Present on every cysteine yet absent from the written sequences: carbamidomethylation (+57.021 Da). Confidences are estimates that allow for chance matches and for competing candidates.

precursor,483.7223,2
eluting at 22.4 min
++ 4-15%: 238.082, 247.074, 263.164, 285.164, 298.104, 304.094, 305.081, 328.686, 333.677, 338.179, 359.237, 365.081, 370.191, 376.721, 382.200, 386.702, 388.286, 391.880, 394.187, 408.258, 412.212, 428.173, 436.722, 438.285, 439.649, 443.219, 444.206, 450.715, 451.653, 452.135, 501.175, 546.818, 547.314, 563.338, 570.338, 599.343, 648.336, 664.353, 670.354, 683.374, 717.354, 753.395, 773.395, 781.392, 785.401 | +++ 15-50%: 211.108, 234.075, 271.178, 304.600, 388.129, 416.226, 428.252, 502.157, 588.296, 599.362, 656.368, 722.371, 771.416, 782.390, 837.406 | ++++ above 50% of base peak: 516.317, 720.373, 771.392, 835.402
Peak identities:
  516.32 y4
  720.37 y6
  835.40 y7
  247.07 b2
  304.09 b3
  271.18 y2-NH3
Match: MDGM[Oxidation]EVLR - 0.98
Modified residues: oxidation on M4; Elemental formula: C38H67N11O14S2; Theoretical neutral mass: 965.4310 Da; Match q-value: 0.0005; From protein: Two-component response regulator chvI (chvI, A0A0H3C437); Location: 58-65; Protein's organism: Caulobacter vibrioides; Observed mass: 965.430 Da; Residues whose order the peaks leave open: E5-R8

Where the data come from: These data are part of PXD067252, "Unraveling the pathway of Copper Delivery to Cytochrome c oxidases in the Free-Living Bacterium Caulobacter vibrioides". The origin of the sample is Caulobacter vibrioides NA1000. Protease: trypsin. The spectra were recorded on timsTOF Pro.